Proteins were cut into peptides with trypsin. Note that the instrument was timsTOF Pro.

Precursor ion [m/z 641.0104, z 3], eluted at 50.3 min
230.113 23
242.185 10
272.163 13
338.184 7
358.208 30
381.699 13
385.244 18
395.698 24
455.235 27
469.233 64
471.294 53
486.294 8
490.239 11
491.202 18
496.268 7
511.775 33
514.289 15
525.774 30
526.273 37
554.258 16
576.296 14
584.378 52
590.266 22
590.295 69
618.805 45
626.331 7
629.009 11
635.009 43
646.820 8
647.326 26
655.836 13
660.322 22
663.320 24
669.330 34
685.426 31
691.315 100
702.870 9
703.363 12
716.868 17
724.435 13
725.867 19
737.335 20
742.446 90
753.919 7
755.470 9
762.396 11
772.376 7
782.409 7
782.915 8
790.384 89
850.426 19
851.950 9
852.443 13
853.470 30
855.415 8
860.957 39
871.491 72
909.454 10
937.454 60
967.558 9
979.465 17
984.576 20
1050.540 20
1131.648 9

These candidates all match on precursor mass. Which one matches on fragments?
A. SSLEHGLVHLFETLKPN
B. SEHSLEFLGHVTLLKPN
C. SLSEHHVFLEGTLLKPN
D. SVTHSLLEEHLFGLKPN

(C)

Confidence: very high
Annotated peaks:
  691.315 b6+
  742.446 y7+
  790.384 b7+
  871.491 y8+
  590.295 b10++
  469.233 b8++
  937.454 b8+
  471.294 y4+
  584.378 y5+
  618.805 b11++
  635.009 precursor-H2O+++
  860.957 y15++
  526.273 b9++ iso1
  669.330 b12++
  685.426 y6+
  525.774 b9++
  358.208 y3+
  395.698 b7++
  663.320 a6+
  230.113 y2+
  660.322 b12-H2O++
  1050.540 b9+
  984.576 y9+
  725.867 b13++
  491.202 internal-SEHH
  385.244 internal-GTLL
  716.868 b13-H2O++
  554.258 b5+
  852.443 y15-NH3++
  272.163 internal-GTL
  724.435 y7-H2O+
  762.396 a7+
  909.454 a8+
  242.185 internal-LK
  1131.648 y10+
  851.950 y15-H2O++
  782.915 b14++ iso1
  772.376 b7-H2O+
  782.409 b14++